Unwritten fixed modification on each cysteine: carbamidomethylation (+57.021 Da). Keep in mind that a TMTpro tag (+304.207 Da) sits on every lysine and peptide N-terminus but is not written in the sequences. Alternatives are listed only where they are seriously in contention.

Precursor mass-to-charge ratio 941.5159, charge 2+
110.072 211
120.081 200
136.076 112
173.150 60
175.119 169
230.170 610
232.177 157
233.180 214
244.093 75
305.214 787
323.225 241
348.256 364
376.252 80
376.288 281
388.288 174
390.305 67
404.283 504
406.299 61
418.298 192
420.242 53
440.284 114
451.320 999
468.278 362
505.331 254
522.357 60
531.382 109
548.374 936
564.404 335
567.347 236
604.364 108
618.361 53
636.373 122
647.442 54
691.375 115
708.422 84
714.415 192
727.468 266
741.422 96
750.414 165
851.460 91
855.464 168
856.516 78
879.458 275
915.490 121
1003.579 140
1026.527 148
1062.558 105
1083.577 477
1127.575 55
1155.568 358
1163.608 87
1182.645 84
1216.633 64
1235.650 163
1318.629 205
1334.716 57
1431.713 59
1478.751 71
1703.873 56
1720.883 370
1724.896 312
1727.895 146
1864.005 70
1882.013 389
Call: VTMNEFEYLK 99%
Modifications: only the fixed ones; Calculated monoisotopic mass: 1881.0203 Da; Bonds covered: 9 of 9; From protein: RAC-alpha serine/threonine-protein kinase (AKT1, P31749); Location: 145-154; Species: Homo sapiens; Stretches of unproven order: none
Interpreted peaks: 451.320 y_1 | 564.404 y_2 | 727.468 y_3 | 856.516 y_4 | 1003.579 y_5 | 1478.751 y_9 | 404.283 b_1 | 505.331 b_2 | 636.373 b_3 | 750.414 b_4 | 879.458 b_5 | 1026.527 b_6 | 1155.568 b_7 | 1318.629 b_8 | 1431.713 b_9 | 618.361 b_3-H2O | 376.288 a_1 | 851.460 a_5 | 1127.575 a_7 | 120.081 immonium F | 136.076 immonium Y | 305.214 intact tag

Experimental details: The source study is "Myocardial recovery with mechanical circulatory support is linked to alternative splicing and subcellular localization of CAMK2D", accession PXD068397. The origin of the sample is Homo sapiens. Digestion protease: trypsin. The measurements were made on Q Exactive HF-X. Where isotope peaks gave a fragment's charge, it was converted to its singly charged m/z.